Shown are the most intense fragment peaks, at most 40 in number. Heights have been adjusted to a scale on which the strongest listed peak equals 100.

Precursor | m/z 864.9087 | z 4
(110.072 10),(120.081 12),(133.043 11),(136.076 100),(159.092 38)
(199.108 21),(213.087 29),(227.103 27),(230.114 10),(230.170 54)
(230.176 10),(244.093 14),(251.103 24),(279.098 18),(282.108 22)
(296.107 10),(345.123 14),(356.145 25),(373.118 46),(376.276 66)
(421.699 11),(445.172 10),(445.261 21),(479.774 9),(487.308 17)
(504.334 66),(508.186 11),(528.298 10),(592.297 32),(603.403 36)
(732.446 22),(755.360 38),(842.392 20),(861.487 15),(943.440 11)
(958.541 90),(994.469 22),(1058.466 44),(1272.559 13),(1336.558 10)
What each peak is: imm Y 136.076 | y6 958.541 | y2 504.334 | y1 376.276 | intact tag 230.170 | int. PDC(+57.02) 373.118 | b7 1058.466 | b4 755.360 | imm W 159.092 | y3 603.403 | b3 592.297 | int. PD 213.087 | int. PE 227.103 | int. PEE 356.145 | int. YS 251.103 | y4 732.446 | b7-CH4SO 994.469 | int. PE-CO 199.108 | b2 445.261 | b5 842.392 | int. DY 279.098 | y2-NH3 487.308 | y5 861.487 | int. DQ 244.093 | b9-CH4SO 1272.559 | b6 943.440 | imm C(cam) 133.043 | b3-CH4SO 528.298 | b9 1336.558 | y6++ 479.774
Best match: (+229.16)-SQM(+15.99)YSTDYDQILPDC(+57.02)YSWPEEVQK(+229.16) (confidence 0.99)
Monoisotopic mass: 3455.5943 Da; Intensity explained: 89%; Protein match: NADP-dependent malic enzyme (ME1, P48163); Location: 542-565; Protein's organism: Homo sapiens; Order taken from the database: S1-Q2, Y8-D9, Q10-W18

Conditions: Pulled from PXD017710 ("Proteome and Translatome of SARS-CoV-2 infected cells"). Derived from Homo sapiens. Sample conditions: run type: fraction series; material: cells; fraction: 4. The protease here was trypsin. The measurements used Q Exactive HF as the mass spectrometer and HCD for fragmentation.